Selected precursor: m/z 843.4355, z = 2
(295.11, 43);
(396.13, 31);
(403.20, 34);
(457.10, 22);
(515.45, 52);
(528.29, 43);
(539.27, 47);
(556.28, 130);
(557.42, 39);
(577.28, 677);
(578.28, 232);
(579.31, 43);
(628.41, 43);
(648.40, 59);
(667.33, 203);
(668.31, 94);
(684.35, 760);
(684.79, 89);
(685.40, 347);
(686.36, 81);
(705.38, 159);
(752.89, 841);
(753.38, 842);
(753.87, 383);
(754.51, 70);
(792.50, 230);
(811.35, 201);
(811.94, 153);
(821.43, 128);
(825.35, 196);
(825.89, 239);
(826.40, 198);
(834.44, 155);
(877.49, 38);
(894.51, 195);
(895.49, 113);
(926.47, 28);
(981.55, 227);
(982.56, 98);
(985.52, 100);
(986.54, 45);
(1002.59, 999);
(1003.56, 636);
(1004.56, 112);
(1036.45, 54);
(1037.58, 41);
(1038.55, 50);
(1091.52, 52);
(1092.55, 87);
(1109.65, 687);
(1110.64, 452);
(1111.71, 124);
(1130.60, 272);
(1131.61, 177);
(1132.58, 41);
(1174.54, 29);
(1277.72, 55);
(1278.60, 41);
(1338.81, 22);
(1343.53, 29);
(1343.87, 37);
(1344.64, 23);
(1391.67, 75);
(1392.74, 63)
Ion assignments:
* 295.11 = y2 +LY
* 577.28 = y5 +PAN
* 648.40 = y6 +A
* 705.38 = y7 +G
* 792.50 = y8 +S
* 1002.59 = y10 +PL
* 1130.60 = y11 +Q
* 1343.87 = y13 +NV
* 457.10 = b4
* 556.28 = b5 +V
* 684.35 = b6 +Q
* 894.51 = b8 +PL
* 981.55 = b9 +S
* 1038.55 = b10 +G
* 1109.65 = b11 +A
* 1277.72 = b13 +PA
* 1391.67 = b14 +N
* 985.52 = y10-NH3
* 539.27 = b5-NH3
* 667.33 = b6-NH3
* 877.49 = b8-NH3
* 1091.52 = b11-H2O
* 1092.55 = b11-NH3
* 528.29 = a5
* 753.38 = a7
* 834.44 = precursor-H2O++
* 557.42 = b5 isotope
* 578.28 = y5 isotope
* 668.31 = b6-NH3 isotope
* 895.49 = b8 isotope
* 982.56 = b9 isotope
* 986.54 = y10-NH3 isotope
* 1003.56 = y10 isotope
* 1110.64 = b11 isotope
* 1131.61 = y11 isotope
* 1278.60 = b13 isotope
* 1392.74 = b14 isotope
Top candidate: WGVNVQPLSGAPANLY
Certainty: very high, 99%
Modified residues: none; Matched intensity: 69%; Cleavages seen: 10 of 15; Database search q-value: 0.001; From protein: Serine hydroxymethyltransferase, mitochondrial (SHM1, P37292); Organism: Saccharomyces cerevisiae; Observed mass: 1684.856 Da; Stretches of unproven order: W1-V3, P7-L8, P12-A13, L15-Y16

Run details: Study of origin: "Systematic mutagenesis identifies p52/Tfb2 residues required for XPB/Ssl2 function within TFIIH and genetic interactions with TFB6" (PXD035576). The sample analysed here came from Saccharomyces cerevisiae. The study tests which residues of the TFIIH subunit Tfb2 (p52) HubA domain are needed to hold the translocase Ssl2 (XPB) in TFIIH, using systematic mutagenesis in budding yeast lacking or carrying TFB6. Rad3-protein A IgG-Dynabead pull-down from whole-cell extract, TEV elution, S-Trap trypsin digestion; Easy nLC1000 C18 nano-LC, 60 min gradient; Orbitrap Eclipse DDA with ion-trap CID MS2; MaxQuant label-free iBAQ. Sample details: material: Rad3-protein A immunoprecipitate (TFIIH) from whole-cell extract; medium: CSM minus leucine; extract: IgG pull-down, TEV elution, trypsin digest. Cleaved with trypsin. Acquisition instrument: Orbitrap Eclipse. Low-resolution MS/MS; allow 0.5 m/z on fragment masses.